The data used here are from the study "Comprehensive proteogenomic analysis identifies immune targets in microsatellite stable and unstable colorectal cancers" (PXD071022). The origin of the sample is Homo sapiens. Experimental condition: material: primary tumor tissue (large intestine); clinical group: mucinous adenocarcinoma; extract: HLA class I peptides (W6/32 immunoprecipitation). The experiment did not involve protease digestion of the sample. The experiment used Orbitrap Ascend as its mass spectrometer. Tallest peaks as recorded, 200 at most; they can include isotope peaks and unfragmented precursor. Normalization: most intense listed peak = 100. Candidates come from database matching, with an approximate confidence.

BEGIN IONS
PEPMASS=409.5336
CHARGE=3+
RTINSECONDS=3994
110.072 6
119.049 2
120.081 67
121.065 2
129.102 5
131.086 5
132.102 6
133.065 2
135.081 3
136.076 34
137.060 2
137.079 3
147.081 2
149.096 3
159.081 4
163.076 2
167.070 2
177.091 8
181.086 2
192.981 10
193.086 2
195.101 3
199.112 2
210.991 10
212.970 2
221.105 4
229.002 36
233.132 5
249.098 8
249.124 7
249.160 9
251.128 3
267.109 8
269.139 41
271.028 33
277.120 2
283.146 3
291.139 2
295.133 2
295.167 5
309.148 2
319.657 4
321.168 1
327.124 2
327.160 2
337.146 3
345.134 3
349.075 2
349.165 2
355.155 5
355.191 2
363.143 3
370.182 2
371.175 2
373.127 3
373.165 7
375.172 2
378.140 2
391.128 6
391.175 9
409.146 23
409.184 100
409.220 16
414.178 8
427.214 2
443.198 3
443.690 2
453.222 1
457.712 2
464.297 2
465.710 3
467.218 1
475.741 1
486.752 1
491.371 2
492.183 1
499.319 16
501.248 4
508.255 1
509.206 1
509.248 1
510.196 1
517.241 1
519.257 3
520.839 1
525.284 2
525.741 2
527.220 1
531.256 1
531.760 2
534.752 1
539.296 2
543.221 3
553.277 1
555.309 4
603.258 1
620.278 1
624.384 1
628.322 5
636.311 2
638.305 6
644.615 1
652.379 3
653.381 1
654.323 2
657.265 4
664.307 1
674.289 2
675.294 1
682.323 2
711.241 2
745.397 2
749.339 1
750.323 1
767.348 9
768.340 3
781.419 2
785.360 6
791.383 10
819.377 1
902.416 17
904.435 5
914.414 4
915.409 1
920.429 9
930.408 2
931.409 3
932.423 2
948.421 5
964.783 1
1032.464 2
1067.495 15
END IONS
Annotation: 110.072 -> Imm-H | 120.081 -> Imm-F | 132.102 -> y1 | 136.076 -> Imm-Y | 137.079 -> Imm-Y isotope | 249.124 -> a2 | 277.120 -> b2 | 295.167 -> y2 | 414.178 -> b3 | 457.712 -> b7-H2O++ | 475.741 -> y7++ | 509.248 -> int. HENK | 510.196 -> int. EHEN | 519.257 -> int. ENKF | 531.256 -> y8-H2O++ | 543.221 -> b4 | 553.277 -> int. NKFY | 657.265 -> b5 | 767.348 -> b6-H2O | 768.340 -> b6-NH3 | 785.360 -> b6 | 914.414 -> b7-H2O | 915.409 -> b7-H2O isotope
Possible peptides:
  FEHENKFYI 99%
Theoretical neutral mass: 1225.5768 Da | Precursor error: +1.8 ppm | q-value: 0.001 | Source protein: Vacuolar protein sorting-associated protein 29 (VPS29, Q9UBQ0) | Organism: Homo sapiens